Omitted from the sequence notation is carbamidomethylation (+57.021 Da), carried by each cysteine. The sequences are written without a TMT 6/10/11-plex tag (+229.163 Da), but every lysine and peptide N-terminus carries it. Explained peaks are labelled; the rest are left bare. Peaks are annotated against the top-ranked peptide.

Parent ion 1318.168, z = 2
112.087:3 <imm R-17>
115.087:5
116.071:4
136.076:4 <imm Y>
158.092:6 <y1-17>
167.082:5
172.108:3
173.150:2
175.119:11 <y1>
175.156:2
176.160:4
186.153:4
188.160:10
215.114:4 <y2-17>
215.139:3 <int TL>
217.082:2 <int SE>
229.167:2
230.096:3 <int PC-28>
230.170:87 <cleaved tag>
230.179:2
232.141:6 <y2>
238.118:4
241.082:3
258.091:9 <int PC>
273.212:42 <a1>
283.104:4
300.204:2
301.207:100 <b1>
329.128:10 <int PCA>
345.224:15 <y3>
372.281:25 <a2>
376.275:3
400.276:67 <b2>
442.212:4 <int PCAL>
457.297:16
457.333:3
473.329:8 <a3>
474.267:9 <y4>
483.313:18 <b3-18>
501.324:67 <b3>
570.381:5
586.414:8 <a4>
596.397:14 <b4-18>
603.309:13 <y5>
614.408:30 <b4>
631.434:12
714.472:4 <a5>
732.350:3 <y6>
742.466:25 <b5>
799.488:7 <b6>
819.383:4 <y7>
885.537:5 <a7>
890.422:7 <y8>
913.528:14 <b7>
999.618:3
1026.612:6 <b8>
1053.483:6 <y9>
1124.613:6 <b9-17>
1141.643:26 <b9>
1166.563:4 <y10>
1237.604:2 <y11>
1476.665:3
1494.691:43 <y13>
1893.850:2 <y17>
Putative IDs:
1. AVTLQGNLDPCALYASEEEIGR	very strong, 99%
Mods: only the fixed ones
Chemical formula: C110[13C]4H184N29[15N]O39S
Explained intensity: 88%
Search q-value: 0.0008
From protein: Uroporphyrinogen decarboxylase (Urod, P70697)
Residues: 298-319

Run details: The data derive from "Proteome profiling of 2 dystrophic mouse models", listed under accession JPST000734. Species: Mus musculus. Recorded for this sample: strain: C57BL/6 background; material: tibialis anterior muscle; health: mixed: healthy and Duchenne muscular dystrophy models; multiplexed genotypes: wild type, mdx, mdx52 (3 mice each); fraction: IEF fraction 14. Cleavage enzyme: trypsin. Recorded with HCD fragmentation (instrument: Q Exactive).